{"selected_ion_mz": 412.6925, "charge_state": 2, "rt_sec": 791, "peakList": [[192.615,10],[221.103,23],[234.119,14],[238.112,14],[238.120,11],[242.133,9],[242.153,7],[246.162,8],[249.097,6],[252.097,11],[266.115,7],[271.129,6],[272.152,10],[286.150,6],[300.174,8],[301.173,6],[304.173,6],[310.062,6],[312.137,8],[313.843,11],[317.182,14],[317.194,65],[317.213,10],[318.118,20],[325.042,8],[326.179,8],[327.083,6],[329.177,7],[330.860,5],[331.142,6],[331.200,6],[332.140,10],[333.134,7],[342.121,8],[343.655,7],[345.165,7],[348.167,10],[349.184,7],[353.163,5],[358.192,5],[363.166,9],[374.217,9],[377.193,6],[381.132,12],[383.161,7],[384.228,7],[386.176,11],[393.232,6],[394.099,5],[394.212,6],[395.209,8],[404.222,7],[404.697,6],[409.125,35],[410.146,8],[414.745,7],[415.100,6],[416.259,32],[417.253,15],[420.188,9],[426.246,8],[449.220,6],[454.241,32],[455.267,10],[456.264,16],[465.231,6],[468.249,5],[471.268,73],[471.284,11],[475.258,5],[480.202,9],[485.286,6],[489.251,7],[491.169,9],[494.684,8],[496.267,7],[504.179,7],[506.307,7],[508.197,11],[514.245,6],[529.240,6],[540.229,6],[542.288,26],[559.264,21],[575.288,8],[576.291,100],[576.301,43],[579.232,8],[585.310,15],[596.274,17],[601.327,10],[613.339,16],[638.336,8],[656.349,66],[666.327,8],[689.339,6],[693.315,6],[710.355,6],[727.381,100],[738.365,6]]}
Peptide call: [Gln->pyro-Glu]-QHC[Carbamidomethyl]VAAR [85%]
Chemical formula: C33H53N13O10S | Error: -6.6 ppm | Cleavages seen: 4 of 6 | Protein match: Mg-dependent Dnase TatD (CCNA_01898, A0A0H3C8G2) | Protein positions: 116-122 | Measured neutral mass: 823.370 Da
Assignments: 221.103 (a2), 249.097 (b2), 317.194 (y3), 331.142 (int(C[Carbamidomethyl]VA)), 381.132 (a3), 409.125 (b3), 416.259 (y4), 480.202 (a4), 491.169 (b4-NH3), 508.197 (b4), 559.264 (y5-NH3), 576.291 (y5), 579.232 (b5)

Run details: Species sampled: Caulobacter vibrioides NA1000. Sample details: strain: NA1000; medium: PYE. The digest was prepared with trypsin. The mass spectrometer used for acquisition was timsTOF Pro.